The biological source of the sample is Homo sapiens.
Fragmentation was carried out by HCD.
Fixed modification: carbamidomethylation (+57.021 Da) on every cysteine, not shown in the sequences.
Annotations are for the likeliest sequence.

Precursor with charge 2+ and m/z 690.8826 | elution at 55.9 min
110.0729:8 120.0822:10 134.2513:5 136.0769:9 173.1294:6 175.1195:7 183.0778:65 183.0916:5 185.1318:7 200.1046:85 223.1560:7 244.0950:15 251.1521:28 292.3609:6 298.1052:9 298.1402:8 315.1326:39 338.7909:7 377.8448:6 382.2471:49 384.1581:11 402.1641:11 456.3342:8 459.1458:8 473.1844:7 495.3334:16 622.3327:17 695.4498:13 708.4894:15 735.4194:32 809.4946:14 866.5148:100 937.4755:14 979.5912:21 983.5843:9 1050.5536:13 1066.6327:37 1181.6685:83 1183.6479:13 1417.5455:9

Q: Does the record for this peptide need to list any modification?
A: The answer is no.

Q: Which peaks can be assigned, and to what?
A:
ion	m/z
y_3 +HIL	382.2471
y_4 +L	495.3334
y_6 +TV	695.4498
y_7 +N	809.4946
y_8 +G	866.5148
y_9 +L	979.5912
y_10 +S	1066.6327
y_11 +D	1181.6685
b_2 +AQ	200.1046
b_3 +D	315.1326
b_4 +S	402.1641
b_2-NH3	183.0778
b_3-NH3	298.1052
b_4-H2O	384.1581
internal LH-CO	223.1560
internal QD	244.0950
internal LH	251.1521
H immonium	110.0729

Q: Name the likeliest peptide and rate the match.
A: AQDSLGNTVLHIL (confidence 99%)

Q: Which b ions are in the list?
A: b2, b3 and b4.

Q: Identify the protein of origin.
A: Transient receptor potential cation channel subfamily V member 5 (TRPV5, Q9NQA5), residues 191 to 203; number of other genes with the same peptide: 1.